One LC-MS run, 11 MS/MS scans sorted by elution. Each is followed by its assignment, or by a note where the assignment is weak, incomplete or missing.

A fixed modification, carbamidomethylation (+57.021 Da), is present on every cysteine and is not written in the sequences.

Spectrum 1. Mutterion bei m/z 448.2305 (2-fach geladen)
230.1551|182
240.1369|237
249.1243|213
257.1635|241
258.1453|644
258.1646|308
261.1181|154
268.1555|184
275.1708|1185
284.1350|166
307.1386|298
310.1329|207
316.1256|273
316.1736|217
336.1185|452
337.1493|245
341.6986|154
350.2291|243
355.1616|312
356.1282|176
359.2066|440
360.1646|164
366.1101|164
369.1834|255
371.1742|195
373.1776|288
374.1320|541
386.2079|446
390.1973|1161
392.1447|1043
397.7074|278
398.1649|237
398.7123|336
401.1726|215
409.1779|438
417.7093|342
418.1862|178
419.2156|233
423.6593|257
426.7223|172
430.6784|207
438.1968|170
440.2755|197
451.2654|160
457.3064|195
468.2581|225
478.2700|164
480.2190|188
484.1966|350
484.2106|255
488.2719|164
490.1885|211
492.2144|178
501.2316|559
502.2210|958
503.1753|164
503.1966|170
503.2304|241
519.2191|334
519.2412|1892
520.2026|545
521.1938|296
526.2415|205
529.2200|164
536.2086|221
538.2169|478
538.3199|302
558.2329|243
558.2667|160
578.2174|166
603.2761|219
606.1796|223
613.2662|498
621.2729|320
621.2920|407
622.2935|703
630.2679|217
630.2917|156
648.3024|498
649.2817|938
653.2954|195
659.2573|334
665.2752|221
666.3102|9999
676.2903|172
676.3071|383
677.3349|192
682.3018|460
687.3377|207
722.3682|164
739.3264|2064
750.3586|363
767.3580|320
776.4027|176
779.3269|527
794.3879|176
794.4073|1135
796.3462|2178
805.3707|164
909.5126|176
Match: TKFEDQK [98%]
What each peak is: 275.1708 is y2; 390.1973 is y3; 519.2412 is y4; 666.3102 is y5; 794.4073 is y6; 397.7074 is y6++; 621.2920 is b5; 257.1635 is y2-H2O; 258.1453 is y2-NH3; 373.1776 is y3-NH3; 501.2316 is y4-H2O; 502.2210 is y4-NH3; 648.3024 is y5-H2O; 649.2817 is y5-NH3; 776.4027 is y6-H2O; 359.2066 is b3-H2O; 603.2761 is b5-H2O; 374.1320 is internal FED-H2O; 392.1447 is internal FED; 520.2026 is internal FEDQ

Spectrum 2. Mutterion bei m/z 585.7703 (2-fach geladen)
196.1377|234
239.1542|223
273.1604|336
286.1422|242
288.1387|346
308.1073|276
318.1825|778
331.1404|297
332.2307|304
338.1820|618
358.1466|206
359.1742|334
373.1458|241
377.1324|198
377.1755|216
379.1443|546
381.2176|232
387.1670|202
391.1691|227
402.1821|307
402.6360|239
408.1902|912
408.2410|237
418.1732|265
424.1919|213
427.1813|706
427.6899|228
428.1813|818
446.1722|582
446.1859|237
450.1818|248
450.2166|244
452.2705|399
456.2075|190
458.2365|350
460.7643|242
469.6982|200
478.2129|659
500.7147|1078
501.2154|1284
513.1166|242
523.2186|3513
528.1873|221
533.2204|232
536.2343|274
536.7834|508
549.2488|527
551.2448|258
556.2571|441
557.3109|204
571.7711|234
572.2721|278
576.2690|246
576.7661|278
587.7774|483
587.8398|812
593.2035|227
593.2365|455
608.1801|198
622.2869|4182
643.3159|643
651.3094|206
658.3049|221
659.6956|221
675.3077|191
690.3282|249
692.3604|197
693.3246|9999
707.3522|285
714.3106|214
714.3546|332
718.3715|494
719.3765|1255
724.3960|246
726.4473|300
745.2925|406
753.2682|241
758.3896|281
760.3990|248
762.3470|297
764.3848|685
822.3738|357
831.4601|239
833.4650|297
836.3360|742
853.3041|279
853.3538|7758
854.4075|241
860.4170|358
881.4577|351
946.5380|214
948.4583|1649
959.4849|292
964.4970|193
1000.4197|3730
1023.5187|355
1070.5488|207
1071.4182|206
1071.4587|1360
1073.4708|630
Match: VAFCAVDCTK [99%]
What each peak is: 408.1902 is y3; 523.2186 is y4; 622.2869 is y5; 693.3246 is y6; 853.3538 is y7; 427.1813 is y7++; 1000.4197 is y8; 500.7147 is y8++; 1071.4587 is y9; 536.2343 is y9++; 318.1825 is b3; 478.2129 is b4; 549.2488 is b5; 391.1691 is y3-NH3; 675.3077 is y6-H2O; 836.3360 is y7-NH3; 418.1732 is y7-H2O++; 450.2166 is a4; 576.7661 is p-H2O++; 286.1422 is internal AVD; 308.1073 is internal FC; 379.1443 is internal AFC; 446.1722 is internal CAVD; 450.1818 is internal AFCA; 501.2154 is y8++ isotope

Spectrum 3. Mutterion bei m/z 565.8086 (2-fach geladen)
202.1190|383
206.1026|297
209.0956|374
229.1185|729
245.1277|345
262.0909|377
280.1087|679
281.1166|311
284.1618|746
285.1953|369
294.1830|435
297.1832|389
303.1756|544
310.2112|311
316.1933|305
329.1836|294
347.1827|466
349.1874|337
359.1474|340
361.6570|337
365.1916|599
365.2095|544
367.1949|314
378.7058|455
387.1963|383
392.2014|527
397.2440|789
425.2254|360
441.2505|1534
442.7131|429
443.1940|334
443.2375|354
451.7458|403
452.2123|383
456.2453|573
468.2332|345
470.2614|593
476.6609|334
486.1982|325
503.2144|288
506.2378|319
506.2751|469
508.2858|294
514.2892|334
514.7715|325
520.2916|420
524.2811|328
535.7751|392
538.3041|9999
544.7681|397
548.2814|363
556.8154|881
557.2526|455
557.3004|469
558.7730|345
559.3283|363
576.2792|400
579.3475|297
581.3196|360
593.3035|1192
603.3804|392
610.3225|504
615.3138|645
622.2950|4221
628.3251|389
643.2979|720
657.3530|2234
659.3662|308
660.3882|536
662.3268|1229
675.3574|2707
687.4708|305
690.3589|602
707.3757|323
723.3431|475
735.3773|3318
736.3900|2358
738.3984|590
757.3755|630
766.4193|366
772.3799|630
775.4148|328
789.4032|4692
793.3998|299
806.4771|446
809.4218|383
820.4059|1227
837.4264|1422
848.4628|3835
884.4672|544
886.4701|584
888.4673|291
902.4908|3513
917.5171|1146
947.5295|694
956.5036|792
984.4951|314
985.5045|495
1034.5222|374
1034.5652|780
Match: DLLNHPFFK [99%]
What each peak is: 294.1830 is y2; 441.2505 is y3; 538.3041 is y4; 675.3574 is y5; 789.4032 is y6; 902.4908 is y7; 451.7458 is y7++; 508.2858 is y8++; 229.1185 is b2; 456.2453 is b4; 593.3035 is b5; 690.3589 is b6; 837.4264 is b7; 984.4951 is b8; 520.2916 is y4-H2O; 772.3799 is y6-NH3; 443.2375 is y7-NH3++; 576.2792 is b5-NH3; 820.4059 is b7-NH3; 956.5036 is a8; 365.1916 is internal LNH

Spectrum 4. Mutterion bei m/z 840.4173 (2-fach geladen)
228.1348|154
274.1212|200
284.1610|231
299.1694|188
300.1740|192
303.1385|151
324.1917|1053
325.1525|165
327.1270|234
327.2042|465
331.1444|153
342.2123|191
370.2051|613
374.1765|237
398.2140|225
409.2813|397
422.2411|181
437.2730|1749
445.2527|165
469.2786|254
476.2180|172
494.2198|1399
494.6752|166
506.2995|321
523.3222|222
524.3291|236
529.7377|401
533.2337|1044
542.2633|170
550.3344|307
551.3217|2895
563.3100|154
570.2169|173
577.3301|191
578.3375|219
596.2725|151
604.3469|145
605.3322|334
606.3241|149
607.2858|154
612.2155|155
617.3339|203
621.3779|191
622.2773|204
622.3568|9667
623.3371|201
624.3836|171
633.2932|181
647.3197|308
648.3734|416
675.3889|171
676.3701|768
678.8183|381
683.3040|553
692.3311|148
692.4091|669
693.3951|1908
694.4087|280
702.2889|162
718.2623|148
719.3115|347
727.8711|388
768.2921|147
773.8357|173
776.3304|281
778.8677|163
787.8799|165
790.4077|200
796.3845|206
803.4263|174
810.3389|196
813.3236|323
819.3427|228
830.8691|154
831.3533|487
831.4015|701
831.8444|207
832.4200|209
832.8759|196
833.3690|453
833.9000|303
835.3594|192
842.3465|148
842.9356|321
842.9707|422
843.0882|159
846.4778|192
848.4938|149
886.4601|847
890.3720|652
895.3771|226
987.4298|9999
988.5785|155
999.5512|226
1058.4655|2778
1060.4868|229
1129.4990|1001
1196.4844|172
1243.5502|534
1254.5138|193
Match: [Gln->pyro-Glu]-QLVLNAAPGGGWGGEDR [99%]
What each peak is: 476.2180 is y4; 533.2337 is y5; 719.3115 is y6; 776.3304 is y7; 890.3720 is y9; 987.4298 is y10; 494.2198 is y10++; 1058.4655 is y11; 529.7377 is y11++; 1129.4990 is y12; 1243.5502 is y13; 622.2773 is y13++; 678.8183 is y14++; 324.1917 is b3; 437.2730 is b4; 551.3217 is b5; 622.3568 is b6; 693.3951 is b7; 702.2889 is y6-NH3; 604.3469 is b6-H2O; 605.3322 is b6-NH3; 675.3889 is b7-H2O; 676.3701 is b7-NH3; 409.2813 is a4; 523.3222 is a5; 831.4015 is p-H2O++; 228.1348 is internal LN; 299.1694 is internal LNA; 327.2042 is internal VLN

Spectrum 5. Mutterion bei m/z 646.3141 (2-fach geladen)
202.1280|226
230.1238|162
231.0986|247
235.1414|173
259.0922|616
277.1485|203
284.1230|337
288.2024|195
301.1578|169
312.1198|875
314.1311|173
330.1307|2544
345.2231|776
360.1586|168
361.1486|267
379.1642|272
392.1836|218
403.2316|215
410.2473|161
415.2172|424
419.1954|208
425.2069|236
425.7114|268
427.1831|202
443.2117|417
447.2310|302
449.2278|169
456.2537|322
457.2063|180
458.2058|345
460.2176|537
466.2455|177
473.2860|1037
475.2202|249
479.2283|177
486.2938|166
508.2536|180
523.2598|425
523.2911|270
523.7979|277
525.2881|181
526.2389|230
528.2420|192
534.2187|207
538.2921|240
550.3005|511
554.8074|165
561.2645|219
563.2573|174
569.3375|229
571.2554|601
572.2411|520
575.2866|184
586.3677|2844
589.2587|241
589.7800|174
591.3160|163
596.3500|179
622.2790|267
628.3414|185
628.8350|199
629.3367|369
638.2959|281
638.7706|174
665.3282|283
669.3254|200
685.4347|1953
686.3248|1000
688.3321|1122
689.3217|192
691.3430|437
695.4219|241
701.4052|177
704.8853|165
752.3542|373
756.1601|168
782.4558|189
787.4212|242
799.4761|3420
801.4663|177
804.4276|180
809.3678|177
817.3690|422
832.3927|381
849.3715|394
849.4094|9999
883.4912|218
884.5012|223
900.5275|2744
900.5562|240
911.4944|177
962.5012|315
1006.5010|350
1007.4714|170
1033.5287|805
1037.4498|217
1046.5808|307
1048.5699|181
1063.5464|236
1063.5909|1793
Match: EEAIPSDFIDR [99%]
What each peak is: 403.2316 is y3; 550.3005 is y4; 665.3282 is y5; 752.3542 is y6; 849.4094 is y7; 425.2069 is y7++; 962.5012 is y8; 1033.5287 is y9; 259.0922 is b2; 330.1307 is b3; 443.2117 is b4; 832.3927 is y7-NH3; 312.1198 is b3-H2O; 231.0986 is a2; 415.2172 is a4
Likely co-fragmented peptide: EVYTNVIQGLR/2 at m/z 646.36, with 288.2024 is y2; 345.2231 is y3; 392.1836 is b3; 473.2860 is y4; 586.3677 is y5; 685.4347 is y6; 799.4761 is y7; 900.5275 is y8; 1063.5909 is y9

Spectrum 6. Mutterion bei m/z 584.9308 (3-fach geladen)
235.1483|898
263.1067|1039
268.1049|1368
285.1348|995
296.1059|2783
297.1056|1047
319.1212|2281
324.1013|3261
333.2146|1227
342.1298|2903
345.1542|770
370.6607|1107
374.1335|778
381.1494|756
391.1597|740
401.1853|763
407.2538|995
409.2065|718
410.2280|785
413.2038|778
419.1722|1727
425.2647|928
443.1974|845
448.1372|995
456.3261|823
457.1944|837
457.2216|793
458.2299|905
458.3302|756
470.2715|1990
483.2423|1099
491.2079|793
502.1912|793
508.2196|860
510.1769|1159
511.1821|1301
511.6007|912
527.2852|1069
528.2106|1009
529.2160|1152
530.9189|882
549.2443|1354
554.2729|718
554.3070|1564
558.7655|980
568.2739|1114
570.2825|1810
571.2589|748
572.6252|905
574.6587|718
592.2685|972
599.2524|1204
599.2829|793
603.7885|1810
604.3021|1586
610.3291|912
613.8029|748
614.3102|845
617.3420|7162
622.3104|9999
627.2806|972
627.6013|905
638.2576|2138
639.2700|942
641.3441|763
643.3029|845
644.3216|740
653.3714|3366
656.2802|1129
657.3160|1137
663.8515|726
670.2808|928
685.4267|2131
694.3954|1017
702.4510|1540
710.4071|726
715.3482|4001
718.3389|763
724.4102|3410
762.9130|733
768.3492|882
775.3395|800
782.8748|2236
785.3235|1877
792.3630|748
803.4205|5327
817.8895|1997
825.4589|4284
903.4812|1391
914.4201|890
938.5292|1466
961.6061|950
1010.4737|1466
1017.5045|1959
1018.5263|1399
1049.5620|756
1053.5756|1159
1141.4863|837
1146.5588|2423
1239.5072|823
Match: YCWPEDVWFHVSK [99%]
What each peak is: 333.2146 is y3; 470.2715 is y4; 617.3420 is y5; 803.4205 is y6; 1017.5045 is y8; 1146.5588 is y9; 622.3104 is y10++; 715.3482 is y11++; 324.1013 is b2; 510.1769 is b3; 613.8029 is y10-NH3++; 296.1059 is a2; 342.1298 is internal PED; 401.1853 is internal DVW; 528.2106 is internal WPED; 570.2825 is internal VWFH; 627.2806 is internal PEDVW; 614.3102 is y10-NH3++ isotope

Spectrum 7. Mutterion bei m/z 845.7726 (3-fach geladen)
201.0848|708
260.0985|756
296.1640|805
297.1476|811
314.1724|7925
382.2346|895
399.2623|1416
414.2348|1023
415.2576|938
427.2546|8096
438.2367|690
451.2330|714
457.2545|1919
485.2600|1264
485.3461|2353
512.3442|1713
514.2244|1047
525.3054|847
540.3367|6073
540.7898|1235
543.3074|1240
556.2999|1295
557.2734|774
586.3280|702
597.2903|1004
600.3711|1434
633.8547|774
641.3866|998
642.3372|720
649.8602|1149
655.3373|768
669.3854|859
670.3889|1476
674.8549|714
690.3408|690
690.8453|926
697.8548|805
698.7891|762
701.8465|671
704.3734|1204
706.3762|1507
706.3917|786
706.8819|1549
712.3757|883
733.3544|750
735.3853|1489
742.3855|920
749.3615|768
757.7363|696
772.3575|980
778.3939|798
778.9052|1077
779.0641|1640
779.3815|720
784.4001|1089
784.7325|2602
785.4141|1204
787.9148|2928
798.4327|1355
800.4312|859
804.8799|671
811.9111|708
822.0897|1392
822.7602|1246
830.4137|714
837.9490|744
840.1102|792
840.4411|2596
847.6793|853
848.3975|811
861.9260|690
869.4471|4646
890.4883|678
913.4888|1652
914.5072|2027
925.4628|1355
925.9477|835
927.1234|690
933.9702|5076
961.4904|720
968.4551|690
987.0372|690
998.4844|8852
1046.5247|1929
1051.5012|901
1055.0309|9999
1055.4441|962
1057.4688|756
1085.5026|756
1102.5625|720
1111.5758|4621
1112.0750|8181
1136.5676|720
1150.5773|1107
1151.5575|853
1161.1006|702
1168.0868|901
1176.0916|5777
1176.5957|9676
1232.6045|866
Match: ALELLEEYYNRLDSPEDKPLK [99%]
What each peak is: 485.3461 is y4; 600.3711 is y5; 913.4888 is y8; 457.2545 is y8++; 706.3762 is y12++; 787.9148 is y13++; 869.4471 is y14++; 933.9702 is y15++; 998.4844 is y16++; 1055.0309 is y17++; 1111.5758 is y18++; 1176.0916 is y19++; 784.4001 is y19+++; 822.0897 is y20+++; 314.1724 is b3; 427.2546 is b4; 540.3367 is b5; 669.3854 is b6; 798.4327 is b7; 961.4904 is b8; 697.8548 is b11++; 811.9111 is b13++; 778.9052 is y13-H2O++; 925.4628 is y15-NH3++; 1046.5247 is y17-NH3++; 1102.5625 is y18-H2O++; 296.1640 is b3-H2O; 399.2623 is a4; 512.3442 is a5; 641.3866 is a6; 840.1102 is p-NH3+++; 485.2600 is internal ELLE; 706.8819 is y12++ isotope; 784.7325 is y19+++ isotope; 1112.0750 is y18++ isotope; 1176.5957 is y19++ isotope

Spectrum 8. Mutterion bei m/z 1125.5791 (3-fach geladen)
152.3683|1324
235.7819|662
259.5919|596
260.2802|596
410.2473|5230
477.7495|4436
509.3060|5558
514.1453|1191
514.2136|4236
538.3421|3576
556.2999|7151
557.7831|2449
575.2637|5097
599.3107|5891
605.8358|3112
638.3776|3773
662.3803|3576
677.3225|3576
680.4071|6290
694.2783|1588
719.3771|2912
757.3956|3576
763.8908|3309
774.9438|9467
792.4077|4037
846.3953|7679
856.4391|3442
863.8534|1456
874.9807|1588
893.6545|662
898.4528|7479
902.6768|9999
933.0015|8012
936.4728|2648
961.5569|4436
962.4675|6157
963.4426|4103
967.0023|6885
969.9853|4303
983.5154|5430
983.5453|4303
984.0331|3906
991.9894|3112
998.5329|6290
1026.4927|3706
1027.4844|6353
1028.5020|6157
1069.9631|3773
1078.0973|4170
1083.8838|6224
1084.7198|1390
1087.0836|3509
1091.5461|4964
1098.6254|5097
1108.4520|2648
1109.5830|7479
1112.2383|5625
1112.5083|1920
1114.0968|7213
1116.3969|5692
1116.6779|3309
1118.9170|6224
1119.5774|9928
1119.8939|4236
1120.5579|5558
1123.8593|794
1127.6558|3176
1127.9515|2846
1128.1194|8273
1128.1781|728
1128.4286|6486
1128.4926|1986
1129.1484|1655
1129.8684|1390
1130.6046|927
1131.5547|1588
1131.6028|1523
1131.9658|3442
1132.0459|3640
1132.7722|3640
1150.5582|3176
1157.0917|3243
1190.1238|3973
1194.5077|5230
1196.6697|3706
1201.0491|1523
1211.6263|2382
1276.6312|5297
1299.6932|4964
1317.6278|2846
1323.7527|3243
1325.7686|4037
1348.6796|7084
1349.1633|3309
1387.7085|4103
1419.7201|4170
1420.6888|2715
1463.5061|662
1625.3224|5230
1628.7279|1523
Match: KAGPALAAGCTIVIKPAEDTPYSCLALCDLAK [90%]
What each peak is: 719.3771 is y6; 1150.5582 is y10; 1026.4927 is y18++; 538.3421 is b6; 680.4071 is b8; 556.2999 is b12++; 605.8358 is b13++; 1323.7527 is b14; 662.3803 is b14++; 774.9438 is b16++; 874.9807 is b18++; 1119.5774 is p-H2O+++; 1119.8939 is p-NH3+++

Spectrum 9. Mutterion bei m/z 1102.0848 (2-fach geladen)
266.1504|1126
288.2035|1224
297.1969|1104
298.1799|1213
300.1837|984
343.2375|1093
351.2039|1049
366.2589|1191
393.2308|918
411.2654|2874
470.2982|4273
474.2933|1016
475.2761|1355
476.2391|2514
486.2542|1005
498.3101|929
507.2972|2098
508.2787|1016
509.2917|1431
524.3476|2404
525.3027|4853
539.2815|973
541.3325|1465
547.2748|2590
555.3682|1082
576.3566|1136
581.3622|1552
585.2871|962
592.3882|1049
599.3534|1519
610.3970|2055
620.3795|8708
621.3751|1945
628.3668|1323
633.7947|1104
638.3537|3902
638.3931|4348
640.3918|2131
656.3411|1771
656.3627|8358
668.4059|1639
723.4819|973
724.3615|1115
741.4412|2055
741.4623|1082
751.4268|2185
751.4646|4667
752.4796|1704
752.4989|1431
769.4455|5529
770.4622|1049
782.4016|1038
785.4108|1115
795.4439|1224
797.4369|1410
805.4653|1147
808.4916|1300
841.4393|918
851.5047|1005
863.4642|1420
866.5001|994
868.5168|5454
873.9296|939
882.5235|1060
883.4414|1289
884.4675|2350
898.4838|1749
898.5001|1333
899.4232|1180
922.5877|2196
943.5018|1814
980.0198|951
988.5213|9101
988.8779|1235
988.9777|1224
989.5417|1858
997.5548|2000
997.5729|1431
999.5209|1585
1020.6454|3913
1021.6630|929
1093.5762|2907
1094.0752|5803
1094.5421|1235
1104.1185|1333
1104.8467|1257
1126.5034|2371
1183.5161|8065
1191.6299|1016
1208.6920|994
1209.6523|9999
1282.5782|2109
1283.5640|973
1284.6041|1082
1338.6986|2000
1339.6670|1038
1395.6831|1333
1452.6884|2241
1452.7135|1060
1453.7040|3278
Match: NLPLSLIGLVGNDDNGHWLR [99%]
What each peak is: 288.2035 is y2; 782.4016 is y6; 1126.5034 is y9; 1183.5161 is y10; 1282.5782 is y11; 1395.6831 is y12; 1452.6884 is y13; 883.4414 is y16++; 988.5213 is y18++; 525.3027 is b5; 638.3931 is b6; 751.4646 is b7; 808.4916 is b8; 1020.6454 is b10; 980.0198 is y18-NH3++; 507.2972 is b5-H2O; 508.2787 is b5-NH3; 620.3795 is b6-H2O; 297.1969 is a3; 1093.5762 is p-NH3++; 524.3476 is internal PLSLI; 581.3622 is internal PLSLIG; 1094.0752 is p-NH3++ isotope; 1453.7040 is y13 isotope

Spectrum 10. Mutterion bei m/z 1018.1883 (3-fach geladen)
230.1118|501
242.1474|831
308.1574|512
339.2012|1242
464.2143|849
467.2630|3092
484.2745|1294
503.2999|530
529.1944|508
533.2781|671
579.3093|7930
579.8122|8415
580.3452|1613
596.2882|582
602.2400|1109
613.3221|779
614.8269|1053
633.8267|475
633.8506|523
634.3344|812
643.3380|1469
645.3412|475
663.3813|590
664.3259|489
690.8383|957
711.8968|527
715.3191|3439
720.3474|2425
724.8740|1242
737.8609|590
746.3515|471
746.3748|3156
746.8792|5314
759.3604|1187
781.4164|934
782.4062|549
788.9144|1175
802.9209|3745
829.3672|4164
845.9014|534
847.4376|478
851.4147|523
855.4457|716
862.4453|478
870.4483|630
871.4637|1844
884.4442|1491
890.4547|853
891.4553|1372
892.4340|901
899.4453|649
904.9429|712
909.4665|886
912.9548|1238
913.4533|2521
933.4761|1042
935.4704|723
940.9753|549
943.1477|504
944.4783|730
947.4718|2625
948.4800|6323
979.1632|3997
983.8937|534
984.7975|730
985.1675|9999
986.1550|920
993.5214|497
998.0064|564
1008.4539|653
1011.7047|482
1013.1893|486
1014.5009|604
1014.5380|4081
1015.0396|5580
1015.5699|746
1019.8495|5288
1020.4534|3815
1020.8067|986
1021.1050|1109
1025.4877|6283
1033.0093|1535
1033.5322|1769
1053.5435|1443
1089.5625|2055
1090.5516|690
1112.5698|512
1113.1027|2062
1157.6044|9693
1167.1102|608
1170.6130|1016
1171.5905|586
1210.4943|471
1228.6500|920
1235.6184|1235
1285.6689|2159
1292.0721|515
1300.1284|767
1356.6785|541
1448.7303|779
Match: AHMDFINPVPLQQIYGAPLGGLGCGTIGR [80%] or AHMDFLNPVPLQQIYGAPIGGLGCGTIGR [15%]
What each peak is for the leading candidate: 503.2999 is y5; 720.3474 is y7; 890.4547 is y9; 947.4718 is y10; 1157.6044 is y12; 579.3093 is y12++; 1228.6500 is y13; 614.8269 is y13++; 1285.6689 is y14; 643.3380 is y14++; 1448.7303 is y15; 724.8740 is y15++; 781.4164 is y16++; 909.4665 is y18++; 1014.5380 is y20++; 602.2400 is b5; 715.3191 is b6; 829.3672 is b7; 1025.4877 is b9; 1235.6184 is b11; 746.3748 is b13++; 802.9209 is b14++; 884.4442 is b15++; 912.9548 is b16++; 948.4800 is b17++; 1053.5435 is b19++; 1167.1102 is b22++; 634.3344 is y14-H2O++; 1008.4539 is b9-NH3; 737.8609 is b13-NH3++; 339.2012 is internal PLQ; 467.2630 is internal PLQQ; 580.3452 is internal PLQQI; 663.3813 is internal PVPLQQ; 579.8122 is y12++ isotope; 746.8792 is b13++ isotope; 913.4533 is b16++ isotope; 1015.0396 is y20++ isotope

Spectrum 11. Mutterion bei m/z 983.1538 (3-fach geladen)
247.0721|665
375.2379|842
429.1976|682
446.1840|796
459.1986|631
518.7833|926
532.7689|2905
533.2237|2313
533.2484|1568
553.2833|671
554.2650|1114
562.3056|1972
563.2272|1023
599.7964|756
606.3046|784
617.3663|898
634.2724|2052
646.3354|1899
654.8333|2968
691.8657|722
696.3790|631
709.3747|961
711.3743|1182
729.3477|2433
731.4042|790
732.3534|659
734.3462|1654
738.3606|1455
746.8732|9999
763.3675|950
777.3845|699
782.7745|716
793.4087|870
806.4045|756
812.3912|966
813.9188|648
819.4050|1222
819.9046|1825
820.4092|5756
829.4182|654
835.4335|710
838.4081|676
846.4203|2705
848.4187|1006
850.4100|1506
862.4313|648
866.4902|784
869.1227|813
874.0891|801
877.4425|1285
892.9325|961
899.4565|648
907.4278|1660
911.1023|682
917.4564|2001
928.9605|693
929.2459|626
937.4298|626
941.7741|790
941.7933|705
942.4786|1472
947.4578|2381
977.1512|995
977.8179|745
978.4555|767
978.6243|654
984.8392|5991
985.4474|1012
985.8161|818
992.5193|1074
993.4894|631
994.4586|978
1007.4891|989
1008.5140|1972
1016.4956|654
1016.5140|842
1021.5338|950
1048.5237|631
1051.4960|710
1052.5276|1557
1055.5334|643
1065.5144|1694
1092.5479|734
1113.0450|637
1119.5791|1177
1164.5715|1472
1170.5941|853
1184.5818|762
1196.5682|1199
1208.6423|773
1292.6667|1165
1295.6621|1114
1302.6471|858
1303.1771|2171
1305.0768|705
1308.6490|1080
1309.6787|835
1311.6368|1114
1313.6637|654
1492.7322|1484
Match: SSGSDVTIVAFMIFP[Oxidation]TATNNFNIESLR [80%] or SSGSDVTIVAFM[Oxidation]IFPTATNNFNIESLR [10%]
What each peak is for the leading candidate: 375.2379 is y3; 617.3663 is y5; 731.4042 is y6; 992.5193 is y8; 1492.7322 is y13; 746.8732 is y13++; 820.4092 is y14++; 942.4786 is y16++; 533.2237 is b6; 634.2724 is b7; 846.4203 is b9; 917.4564 is b10; 1308.6490 is b13; 738.3606 is y13-NH3++; 1007.4891 is y17-NH3++; 1092.5479 is y19-NH3++; 729.3477 is b8-H2O; 899.4565 is b10-H2O; 977.1512 is p-H2O+++

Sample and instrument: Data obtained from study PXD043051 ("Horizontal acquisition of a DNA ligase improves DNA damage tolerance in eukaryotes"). Source organism: Adineta vaga. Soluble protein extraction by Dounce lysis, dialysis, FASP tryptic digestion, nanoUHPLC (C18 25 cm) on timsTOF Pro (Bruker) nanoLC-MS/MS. Sample details: material: whole animal soluble protein extract. The digesting enzyme was trypsin. MS/MS acquired on timsTOF Pro.